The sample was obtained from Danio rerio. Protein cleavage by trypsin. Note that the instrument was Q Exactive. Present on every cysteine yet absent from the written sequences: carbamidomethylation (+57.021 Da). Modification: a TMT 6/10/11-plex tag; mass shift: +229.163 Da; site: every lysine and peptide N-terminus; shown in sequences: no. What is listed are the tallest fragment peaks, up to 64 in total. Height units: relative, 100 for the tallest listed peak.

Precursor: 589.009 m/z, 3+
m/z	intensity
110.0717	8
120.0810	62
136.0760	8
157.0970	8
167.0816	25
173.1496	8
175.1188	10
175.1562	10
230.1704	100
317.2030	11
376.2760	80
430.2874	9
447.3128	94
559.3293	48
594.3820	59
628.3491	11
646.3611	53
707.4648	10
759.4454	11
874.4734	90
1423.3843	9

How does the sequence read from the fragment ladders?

The precursor m/z of 589.009 at charge 3+ translates to a neutral mass of 1764.005 Da.

Reading from the C-terminal end, the y series starts at water plus a proton (19.018):
y1 376.2760: +357.2582 = K(+229.16)
y2 447.3128: +71.0368 = A
y3 594.3820: +147.0692 = F
y4 707.4648: +113.0828 = L/I
MH+ minus the last y ion: 1057.55 = a gap, not read here

b series (read from the N-terminus; start 1.007, a proton):
b1 317.2030: +316.1957 = S with the terminal +229.16
b2 430.2874: +113.0844 = L/I
b3 559.3293: +129.0419 = E
b4 646.3611: +87.0318 = S
b5 759.4454: +113.0843 = L/I
b6 874.4734: +115.0280 = D

Joining the ladders at b 874.4734 and y 707.4648: 184.08 = a gap (could be P + S, in either order)

So far the sequence reads SLESLD(184.08 Da)LFAK, with masses in place of the unread parts. Mass does not tell L from I, so L stands for either.

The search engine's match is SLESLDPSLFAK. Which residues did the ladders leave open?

184.08 = PS (calculated 184.085)
Its calculated mass is 1764.007 Da, and the precursor gives 1764.005.

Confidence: very strong
Ions assigned: immonium F at 120.0810, cleaved tag at 230.1704, b1 at 317.2030, y1 at 376.2760, b2 at 430.2874, y2 at 447.3128, b3 at 559.3293, y3 at 594.3820, b4-H2O at 628.3491, b4 at 646.3611, y4 at 707.4648, b5 at 759.4454, b6 at 874.4734